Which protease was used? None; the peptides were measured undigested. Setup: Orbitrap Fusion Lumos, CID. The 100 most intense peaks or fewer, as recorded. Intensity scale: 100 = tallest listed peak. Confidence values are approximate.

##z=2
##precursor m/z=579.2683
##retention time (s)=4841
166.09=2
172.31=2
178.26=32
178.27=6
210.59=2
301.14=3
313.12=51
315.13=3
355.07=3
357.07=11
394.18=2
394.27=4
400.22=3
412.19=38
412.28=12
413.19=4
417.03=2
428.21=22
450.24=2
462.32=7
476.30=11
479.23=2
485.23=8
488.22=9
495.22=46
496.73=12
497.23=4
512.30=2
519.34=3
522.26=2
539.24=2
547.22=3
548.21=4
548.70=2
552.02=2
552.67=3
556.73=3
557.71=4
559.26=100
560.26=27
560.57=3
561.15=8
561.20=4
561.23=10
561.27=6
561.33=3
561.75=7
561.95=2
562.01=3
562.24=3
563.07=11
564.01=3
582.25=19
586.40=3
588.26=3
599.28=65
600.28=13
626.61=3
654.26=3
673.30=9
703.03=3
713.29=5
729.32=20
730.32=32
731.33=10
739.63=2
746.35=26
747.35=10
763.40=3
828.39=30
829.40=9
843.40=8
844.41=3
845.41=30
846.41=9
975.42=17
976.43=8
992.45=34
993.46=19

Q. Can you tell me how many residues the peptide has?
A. 10 residues.

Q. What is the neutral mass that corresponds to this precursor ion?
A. Take the m/z, subtract 1.00728, multiply what remains by 2, and you get 1156.522 Da.

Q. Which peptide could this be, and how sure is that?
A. AENLGNFVM[+15.9949]F
Match probability: 0.99

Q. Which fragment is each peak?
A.
166.09 → y1+
313.12 → y2+
412.19 → y3+
559.26 → y4+
673.30 → y5+
730.32 → y6+
843.40 → y7+
315.13 → b3+
428.21 → b4+
485.23 → b5+
599.28 → b6+
746.35 → b7+
845.41 → b8+
992.45 → b9+
394.18 → y3-H2O+
713.29 → y6-NH3+
582.25 → b6-NH3+
729.32 → b7-NH3+
828.39 → b8-NH3+
975.42 → b9-NH3+
400.22 → a4+
413.19 → y3+ M+1
560.26 → y4+ M+1
600.28 → b6+ M+1
731.33 → y6+ M+1
747.35 → b7+ M+1
829.40 → b8-NH3+ M+1
844.41 → y7+ M+1
846.41 → b8+ M+1
976.43 → b9-NH3+ M+1
993.46 → b9+ M+1

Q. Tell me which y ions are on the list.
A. y1, y2, y3, y4, y5, y6 and y7.

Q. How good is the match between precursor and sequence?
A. The calculated m/z comes out at 579.2684, for an error of -0.2 ppm.

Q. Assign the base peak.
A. Ion y4+ is the peak at m/z 559.26: the last 4 residues (FVMF), charge 1+.

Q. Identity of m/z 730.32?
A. For m/z 730.32, the assignment is y6+: the last 6 residues (GNFVMF), charge 1+.